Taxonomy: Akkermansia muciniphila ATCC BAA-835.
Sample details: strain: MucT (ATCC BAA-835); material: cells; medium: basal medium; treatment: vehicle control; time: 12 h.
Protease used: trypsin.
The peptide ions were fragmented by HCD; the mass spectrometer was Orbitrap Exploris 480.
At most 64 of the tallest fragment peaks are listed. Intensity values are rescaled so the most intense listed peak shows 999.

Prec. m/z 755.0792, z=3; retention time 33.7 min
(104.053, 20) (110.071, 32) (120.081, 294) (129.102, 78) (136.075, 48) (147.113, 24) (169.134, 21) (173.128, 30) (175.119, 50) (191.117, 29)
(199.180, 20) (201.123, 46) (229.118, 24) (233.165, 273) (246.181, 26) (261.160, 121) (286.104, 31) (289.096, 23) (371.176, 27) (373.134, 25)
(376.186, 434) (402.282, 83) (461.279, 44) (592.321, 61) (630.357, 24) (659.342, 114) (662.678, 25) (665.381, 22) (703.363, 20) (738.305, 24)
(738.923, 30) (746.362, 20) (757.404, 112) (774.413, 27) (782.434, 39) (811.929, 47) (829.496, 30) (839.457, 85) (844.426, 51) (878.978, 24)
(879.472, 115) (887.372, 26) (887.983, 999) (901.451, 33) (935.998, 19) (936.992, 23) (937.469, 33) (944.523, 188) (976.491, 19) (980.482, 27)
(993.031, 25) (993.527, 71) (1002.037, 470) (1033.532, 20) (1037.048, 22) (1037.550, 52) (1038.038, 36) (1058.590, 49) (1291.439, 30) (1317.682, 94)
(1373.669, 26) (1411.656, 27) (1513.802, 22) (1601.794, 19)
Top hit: FLDLPNSFSLRNGATLDKVR
Posterior probability: 99%
Molecular formula: C101H163N29O30 | Precursor error: +1.6 ppm | Share of listed intensity explained: 68% | Bonds covered: 9 of 19 | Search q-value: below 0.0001 | Source protein: Homoserine O-acetyltransferase (metXA, B2ULH3)
Peak labels: y1 = 175.119; y3 = 402.282; y12²⁺ = 665.381; y13²⁺ = 738.923; y14²⁺ = 782.434; y15²⁺ = 839.457; y16²⁺ = 887.983; y17²⁺ = 944.523; y18²⁺ = 1002.037; b2 = 261.160; b3 = 376.186; y16-H2O²⁺ = 878.978; y16-NH3²⁺ = 879.472; y18-H2O²⁺ = 993.031; y18-NH3²⁺ = 993.527; a2 = 233.165; internal SL-CO = 173.128; internal SL = 201.123; internal LD = 229.118; imm(F) = 120.081